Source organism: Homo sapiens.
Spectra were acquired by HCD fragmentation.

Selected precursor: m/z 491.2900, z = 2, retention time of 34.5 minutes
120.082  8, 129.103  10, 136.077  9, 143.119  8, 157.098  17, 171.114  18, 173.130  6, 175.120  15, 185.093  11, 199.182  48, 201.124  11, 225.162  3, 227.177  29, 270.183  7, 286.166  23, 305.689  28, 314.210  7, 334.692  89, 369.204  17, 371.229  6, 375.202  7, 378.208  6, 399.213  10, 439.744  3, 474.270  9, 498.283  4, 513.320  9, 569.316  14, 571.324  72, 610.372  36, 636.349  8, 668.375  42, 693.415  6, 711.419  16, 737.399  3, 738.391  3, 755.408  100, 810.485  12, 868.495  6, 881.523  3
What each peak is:
143.119: internal VA-CO
157.098: internal SP-CO
171.114: internal VA
173.130: internal LS-CO
175.120: y1
185.093: internal SP
199.182: a2
201.124: internal LS
227.177: b2
286.166: y5²⁺
314.210: b3
334.692: y6²⁺
369.204: y7-H2O²⁺
375.202: y3
378.208: y7²⁺
474.270: y4
571.324: y5
668.375: y6
737.399: y7-H2O
755.408: y7
868.495: y8
Ranked matches:
1. LLSPPVAER - 0.90
Theoretical neutral mass: 980.5655 Da
Precursor error: -0.0 ppm
Source protein: Coiled-coil domain-containing protein 74B (CCDC74B, Q96LY2)
Location: 338-346
Protein's organism: Homo sapiens
Measured neutral mass: 980.565 Da